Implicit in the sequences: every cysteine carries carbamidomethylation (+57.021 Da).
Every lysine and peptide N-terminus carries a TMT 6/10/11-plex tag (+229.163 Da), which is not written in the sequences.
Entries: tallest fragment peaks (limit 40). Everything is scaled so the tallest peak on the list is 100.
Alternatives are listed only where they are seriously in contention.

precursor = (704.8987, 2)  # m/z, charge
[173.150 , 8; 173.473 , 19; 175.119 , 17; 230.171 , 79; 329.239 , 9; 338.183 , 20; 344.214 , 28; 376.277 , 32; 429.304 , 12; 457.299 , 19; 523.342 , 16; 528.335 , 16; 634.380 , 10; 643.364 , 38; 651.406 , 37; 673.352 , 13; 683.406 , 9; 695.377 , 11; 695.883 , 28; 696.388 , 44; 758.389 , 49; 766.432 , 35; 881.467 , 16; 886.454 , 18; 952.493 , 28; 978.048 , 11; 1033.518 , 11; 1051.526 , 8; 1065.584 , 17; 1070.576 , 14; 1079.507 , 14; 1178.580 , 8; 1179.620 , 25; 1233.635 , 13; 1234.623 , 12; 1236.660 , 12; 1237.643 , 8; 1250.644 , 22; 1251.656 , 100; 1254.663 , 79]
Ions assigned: whole tag = 230.17 | b5 = 758.39 | parent-NH3++ = 696.39 | b4 = 643.36 | y3 = 651.41 | y4 = 766.43 | y1 = 376.28 | y6 = 952.49 | b1 = 344.21 | parent-H2O++ = 695.88 | b2 = 457.30 | b6 = 886.45 | y7 = 1065.58 | y5 = 881.47 | b3 = 528.34 | y2 = 523.34 | a2 = 429.30 | b7 = 1033.52 | y3-NH3 = 634.38
Top candidate: NLADDQFK, probability 99%
PTMs: only the fixed ones; Formula: C57[13C]8H103N13[15N]2O19; Calculated mass: 1407.7764 Da; Intensity explained: 55%; Bonds covered: 7 of 7; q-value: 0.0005; Protein match: SF-assemblin (Q39618); Taxon: Chlamydomonas reinhardtii; Precursor neutral mass: 1407.783 Da

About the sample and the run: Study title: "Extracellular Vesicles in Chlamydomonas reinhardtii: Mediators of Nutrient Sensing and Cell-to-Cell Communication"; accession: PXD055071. The sample material stems from Chlamydomonas reinhardtii. Sample conditions: material: extracellular vesicles from culture medium. Protease: trypsin. Instrument: Orbitrap Fusion, HCD.